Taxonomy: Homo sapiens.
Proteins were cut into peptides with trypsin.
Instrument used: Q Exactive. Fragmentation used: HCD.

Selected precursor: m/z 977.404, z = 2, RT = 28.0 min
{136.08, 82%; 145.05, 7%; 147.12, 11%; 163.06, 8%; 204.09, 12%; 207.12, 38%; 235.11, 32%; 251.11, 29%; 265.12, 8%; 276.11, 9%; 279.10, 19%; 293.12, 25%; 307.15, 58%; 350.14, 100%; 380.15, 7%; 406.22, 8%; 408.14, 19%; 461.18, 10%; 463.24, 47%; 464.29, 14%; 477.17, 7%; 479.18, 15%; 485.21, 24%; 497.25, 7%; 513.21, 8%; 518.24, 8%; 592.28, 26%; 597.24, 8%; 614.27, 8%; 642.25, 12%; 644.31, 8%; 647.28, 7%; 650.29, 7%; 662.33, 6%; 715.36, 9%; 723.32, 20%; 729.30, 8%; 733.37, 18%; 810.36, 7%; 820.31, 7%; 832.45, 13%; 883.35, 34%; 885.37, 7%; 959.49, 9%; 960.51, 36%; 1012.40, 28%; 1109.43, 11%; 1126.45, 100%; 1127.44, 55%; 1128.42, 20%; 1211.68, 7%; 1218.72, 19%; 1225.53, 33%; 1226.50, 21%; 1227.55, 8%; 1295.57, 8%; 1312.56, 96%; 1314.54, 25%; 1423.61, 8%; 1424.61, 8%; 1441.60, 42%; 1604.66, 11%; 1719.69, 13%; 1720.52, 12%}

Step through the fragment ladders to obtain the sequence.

Converting the precursor at m/z 977.404 (2+) to neutral mass gives 1952.793 Da.

With water plus a proton (19.018) as the starting point, the y ladder from the C-terminus reads:
y1 147.12: +128.10 = K
y2 307.15: +160.03 = C(+57.02)
y3 406.22: +99.07 = V
y4 463.24: +57.02 = G
y5 592.28: +129.04 = E
y6 723.32: +131.04 = M
y7 883.35: +160.03 = C(+57.02)
y8 1012.40: +129.05 = E
y9 1126.45: +114.05 = N
y10 1225.53: +99.08 = V
y11 1312.56: +87.03 = S
y12 1441.60: +129.04 = E
y13 1604.66: +163.06 = Y
y14 1719.69: +115.03 = D
Going from the last y ion to the whole peptide (MH+): 234.11 = a gap (could be A + Y, or F + S, or H + P, in either order)

b ions in order from the N-terminus, measured from a proton (1.007):
b2 235.11: +234.10 = a gap (could be A + Y, or F + S, or H + P, in either order)
b3 350.14: +115.03 = D
b5 642.25: +292.11 = a gap (could be E + Y, in either order)

Combined: [234.10]DYESVNEC(+57.02)MEGVC(+57.02)K. These steps give only the mass of each gap.

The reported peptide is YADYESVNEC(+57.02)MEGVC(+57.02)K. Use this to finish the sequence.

234.10 Da is YA, whose residues add up to 234.100.
Whole peptide: calculated 1952.759 Da, measured 1952.793.

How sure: 99%
Peak labels:
immonium Y 136.08
y1+ 147.12
a2+ 207.12
b2+ 235.11
internal DY-CO 251.11
internal YE-CO 265.12
internal DY 279.10
internal YE 293.12
y2+ 307.15
b3+ 350.14
y3+ 406.22
y4+ 463.24
internal ADYE 479.18
y5+ 592.28
b5+ 642.25
y6+ 723.32
y7+ 883.35
y8+ 1012.40
y9-NH3+ 1109.43
y9+ 1126.45
y10+ 1225.53
y11+ 1312.56
y12+ 1441.60
y13+ 1604.66
y14+ 1719.69